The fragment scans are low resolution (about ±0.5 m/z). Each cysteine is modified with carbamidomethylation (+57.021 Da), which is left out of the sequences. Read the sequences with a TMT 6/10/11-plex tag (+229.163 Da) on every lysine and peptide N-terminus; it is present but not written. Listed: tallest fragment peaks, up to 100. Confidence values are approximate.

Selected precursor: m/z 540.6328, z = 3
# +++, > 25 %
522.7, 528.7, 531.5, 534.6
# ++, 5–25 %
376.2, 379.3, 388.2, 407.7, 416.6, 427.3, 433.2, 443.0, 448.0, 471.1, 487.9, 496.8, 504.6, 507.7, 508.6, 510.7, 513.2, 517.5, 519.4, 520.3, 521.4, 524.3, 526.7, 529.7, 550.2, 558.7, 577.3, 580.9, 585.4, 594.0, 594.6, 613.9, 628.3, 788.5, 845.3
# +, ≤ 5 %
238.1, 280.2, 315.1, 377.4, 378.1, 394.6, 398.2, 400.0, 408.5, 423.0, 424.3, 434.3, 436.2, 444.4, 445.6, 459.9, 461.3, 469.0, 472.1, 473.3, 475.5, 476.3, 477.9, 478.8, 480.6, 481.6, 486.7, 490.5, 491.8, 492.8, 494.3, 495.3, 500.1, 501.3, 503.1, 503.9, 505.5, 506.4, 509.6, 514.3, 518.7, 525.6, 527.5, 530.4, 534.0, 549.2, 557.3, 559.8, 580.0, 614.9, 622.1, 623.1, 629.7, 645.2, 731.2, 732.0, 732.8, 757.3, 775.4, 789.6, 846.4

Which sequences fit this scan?
1. DVLACGPTGSGK (prob. 99%)

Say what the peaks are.
ion	m/z
y1	376.2
y1 isotope	377.4
y6-H2O^2+	379.3
y6^2+	388.2
y7-H2O^2+	407.7
y7^2+	416.6
y2	433.2
y2 isotope	434.3
y8-H2O^2+	487.9
y8^2+	496.8
y3	520.3
y3 isotope	521.4
b8^2+	522.7
prec-H2O^3+	534.6
b3	557.3
y4	577.3
b10-H2O^2+	585.4
b10^2+	594.6
b4	628.3
y6	775.4
b5	788.5
b5 isotope	789.6
b6	845.3
b6 isotope	846.4

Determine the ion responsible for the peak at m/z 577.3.
m/z 577.3 is labelled y4, which refers to the last 4 residues (GSGK), charge 1+.

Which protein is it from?
ATP-dependent RNA helicase ROK1 (ROK1, P45818), residues 161 to 172.